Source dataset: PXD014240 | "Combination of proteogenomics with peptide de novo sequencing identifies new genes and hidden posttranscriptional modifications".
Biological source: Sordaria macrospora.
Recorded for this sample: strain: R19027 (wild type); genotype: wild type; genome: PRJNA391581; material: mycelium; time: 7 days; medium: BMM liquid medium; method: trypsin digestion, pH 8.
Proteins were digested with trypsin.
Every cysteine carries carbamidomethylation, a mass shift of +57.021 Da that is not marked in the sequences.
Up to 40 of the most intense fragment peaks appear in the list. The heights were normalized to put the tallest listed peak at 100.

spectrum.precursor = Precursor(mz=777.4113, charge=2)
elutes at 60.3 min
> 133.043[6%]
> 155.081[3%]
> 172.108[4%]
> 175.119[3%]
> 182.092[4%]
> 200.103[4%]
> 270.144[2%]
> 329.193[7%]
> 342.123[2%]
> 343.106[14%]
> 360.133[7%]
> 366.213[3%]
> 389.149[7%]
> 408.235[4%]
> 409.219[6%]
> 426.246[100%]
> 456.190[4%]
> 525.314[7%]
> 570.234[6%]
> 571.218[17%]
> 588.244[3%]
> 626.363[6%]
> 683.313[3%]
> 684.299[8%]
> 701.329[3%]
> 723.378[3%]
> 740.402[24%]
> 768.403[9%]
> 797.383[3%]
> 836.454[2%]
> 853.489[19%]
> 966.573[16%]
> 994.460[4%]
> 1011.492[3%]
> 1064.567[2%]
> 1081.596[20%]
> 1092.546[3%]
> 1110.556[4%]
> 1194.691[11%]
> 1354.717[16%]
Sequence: QACLDLLNTVPPGR - near certain, 99%
Elemental formula: C66H112N20O21S; Intensity explained: 96%; Bonds covered: 11 of 13; Source protein: RNA helicase (SMACR_05246, A0A8S8ZUH8); Residues the ladder does not order: Q1-A2, P12-G13
Ions assigned:
  175.119 y1
  329.193 y3
  426.246 y4
  525.314 y5
  626.363 y6
  740.402 y7
  853.489 y8
  966.573 y9
  1081.596 y10
  1194.691 y11
  1354.717 y12
  200.103 b2
  360.133 b3
  588.244 b5
  701.329 b6
  408.235 y4-H2O
  409.219 y4-NH3
  723.378 y7-NH3
  1064.567 y10-NH3
  182.092 b2-H2O
  342.123 b3-H2O
  343.106 b3-NH3
  456.190 b4-NH3
  570.234 b5-H2O
  571.218 b5-NH3
  683.313 b6-H2O
  684.299 b6-NH3
  797.383 b7-NH3
  1011.492 b9-H2O
  1110.556 b10-H2O
  172.108 a2
  768.403 precursor-H2O²⁺
  155.081 int PG
  389.149 int CLD
  133.043 imm. C(cam)